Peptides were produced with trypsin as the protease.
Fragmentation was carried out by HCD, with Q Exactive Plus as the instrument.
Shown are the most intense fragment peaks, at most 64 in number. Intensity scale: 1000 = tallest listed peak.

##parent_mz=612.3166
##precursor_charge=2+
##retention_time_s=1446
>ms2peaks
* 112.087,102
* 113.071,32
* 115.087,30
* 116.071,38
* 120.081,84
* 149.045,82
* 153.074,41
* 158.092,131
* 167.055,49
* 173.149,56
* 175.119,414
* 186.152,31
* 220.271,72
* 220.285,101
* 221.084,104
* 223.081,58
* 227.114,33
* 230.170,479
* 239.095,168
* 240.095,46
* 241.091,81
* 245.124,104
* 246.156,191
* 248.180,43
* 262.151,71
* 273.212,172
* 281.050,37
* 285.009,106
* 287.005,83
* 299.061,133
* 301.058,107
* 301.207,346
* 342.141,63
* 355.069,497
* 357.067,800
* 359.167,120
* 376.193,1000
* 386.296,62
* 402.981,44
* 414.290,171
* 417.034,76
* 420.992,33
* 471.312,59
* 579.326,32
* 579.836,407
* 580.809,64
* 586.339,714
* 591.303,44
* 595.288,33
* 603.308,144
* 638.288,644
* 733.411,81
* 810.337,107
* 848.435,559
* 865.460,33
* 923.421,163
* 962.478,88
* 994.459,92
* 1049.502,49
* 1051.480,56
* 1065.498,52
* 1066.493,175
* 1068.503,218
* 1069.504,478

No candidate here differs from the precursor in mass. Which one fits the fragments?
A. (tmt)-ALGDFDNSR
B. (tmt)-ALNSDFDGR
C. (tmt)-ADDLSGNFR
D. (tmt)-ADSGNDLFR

Best fit: A

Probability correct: 99%
Fragment annotation: 175.119 is y1; 262.151 is y2; 376.193 is y3; 638.288 is y5; 810.337 is y7; 923.421 is y8; 301.207 is b1; 414.290 is b2; 471.312 is b3; 586.339 is b4; 733.411 is b5; 848.435 is b6; 962.478 is b7; 1049.502 is b8; 158.092 is y1-NH3; 245.124 is y2-NH3; 359.167 is y3-NH3; 273.212 is a1; 386.296 is a2; 603.308 is p-H2O²⁺; 112.087 is immonium R-NH3; 120.081 is immonium F; 230.170 is tag ion